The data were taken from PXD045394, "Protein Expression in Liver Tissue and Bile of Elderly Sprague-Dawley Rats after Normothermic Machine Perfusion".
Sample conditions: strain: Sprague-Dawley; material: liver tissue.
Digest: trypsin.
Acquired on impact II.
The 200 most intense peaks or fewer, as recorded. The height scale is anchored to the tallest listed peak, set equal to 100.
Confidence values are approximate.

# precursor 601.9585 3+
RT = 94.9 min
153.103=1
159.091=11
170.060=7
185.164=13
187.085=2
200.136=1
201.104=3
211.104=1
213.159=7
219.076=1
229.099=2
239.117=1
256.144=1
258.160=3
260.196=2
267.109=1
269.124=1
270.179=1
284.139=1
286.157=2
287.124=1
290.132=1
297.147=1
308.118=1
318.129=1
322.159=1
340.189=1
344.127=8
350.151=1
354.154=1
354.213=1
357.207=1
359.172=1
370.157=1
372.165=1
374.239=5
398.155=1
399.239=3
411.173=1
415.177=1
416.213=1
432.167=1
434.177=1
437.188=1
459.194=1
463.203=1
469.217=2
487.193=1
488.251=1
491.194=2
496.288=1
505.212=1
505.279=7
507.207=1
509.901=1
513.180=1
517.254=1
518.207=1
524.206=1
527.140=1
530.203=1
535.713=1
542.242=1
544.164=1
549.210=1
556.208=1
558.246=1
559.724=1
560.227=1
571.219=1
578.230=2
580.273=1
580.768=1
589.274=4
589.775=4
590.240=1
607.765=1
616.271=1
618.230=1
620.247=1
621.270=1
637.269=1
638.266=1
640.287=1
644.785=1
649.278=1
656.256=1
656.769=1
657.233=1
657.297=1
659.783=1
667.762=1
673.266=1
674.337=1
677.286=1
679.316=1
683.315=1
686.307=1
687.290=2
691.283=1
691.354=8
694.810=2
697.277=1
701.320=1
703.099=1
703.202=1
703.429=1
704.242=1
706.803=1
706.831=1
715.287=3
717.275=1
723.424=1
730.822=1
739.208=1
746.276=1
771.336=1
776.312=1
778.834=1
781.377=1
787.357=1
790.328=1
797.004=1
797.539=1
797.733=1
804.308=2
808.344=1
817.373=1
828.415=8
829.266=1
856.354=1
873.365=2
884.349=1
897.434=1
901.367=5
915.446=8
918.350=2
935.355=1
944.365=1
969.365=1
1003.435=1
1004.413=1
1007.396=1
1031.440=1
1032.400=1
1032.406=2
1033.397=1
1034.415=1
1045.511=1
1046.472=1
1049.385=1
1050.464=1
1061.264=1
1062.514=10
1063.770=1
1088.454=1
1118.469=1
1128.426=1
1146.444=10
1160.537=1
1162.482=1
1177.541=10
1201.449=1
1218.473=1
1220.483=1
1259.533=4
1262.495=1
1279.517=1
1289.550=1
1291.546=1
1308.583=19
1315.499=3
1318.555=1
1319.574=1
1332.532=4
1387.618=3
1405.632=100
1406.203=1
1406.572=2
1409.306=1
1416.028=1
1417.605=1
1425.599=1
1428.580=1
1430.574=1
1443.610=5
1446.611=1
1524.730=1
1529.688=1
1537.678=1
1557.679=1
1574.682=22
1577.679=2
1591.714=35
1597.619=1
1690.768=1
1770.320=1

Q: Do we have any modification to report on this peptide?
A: No.

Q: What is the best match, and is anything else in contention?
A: LVWPMDFSHWMNIK
Certainty: 99%
Next best: -

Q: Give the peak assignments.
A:
m/z 1405.632: y11
m/z 1591.714: y12
m/z 1574.682: y12-NH3
m/z 1308.583: y10
m/z 185.164: a2
m/z 159.091: immonium W
m/z 1062.514: y8
m/z 1177.541: y9
m/z 915.446: y7
m/z 828.415: y6
m/z 344.127: int(PMD)
m/z 691.354: y5
m/z 505.279: y4
m/z 213.159: b2
m/z 374.239: y3
m/z 589.274: y9++
m/z 589.775: y9++ M+1
m/z 399.239: b3
m/z 1387.618: y11-H2O
m/z 201.104: int(PM-CO)
m/z 715.287: int(PMDFSH)
m/z 491.194: int(PMDF)
m/z 694.810: y11-NH3++
m/z 260.196: y2
m/z 469.217: y11+++
m/z 229.099: int(PM)
m/z 432.167: int(WMN)
m/z 530.203: int(WPMD)
m/z 256.144: int(WP-CO)
m/z 411.173: int(SHW)
m/z 487.193: int(DFSH)
m/z 372.165: int(FSH)
m/z 284.139: int(WP)
m/z 415.177: int(WPM)
m/z 787.357: y12-H2O++
m/z 558.246: int(FSHW)
m/z 897.434: y7-H2O
m/z 1291.546: y10-NH3
m/z 359.172: int(MNI)
m/z 496.288: b4
m/z 1690.768: y13
m/z 580.273: y9-H2O++
m/z 488.251: y4-NH3
m/z 354.154: int(FSH-H2O)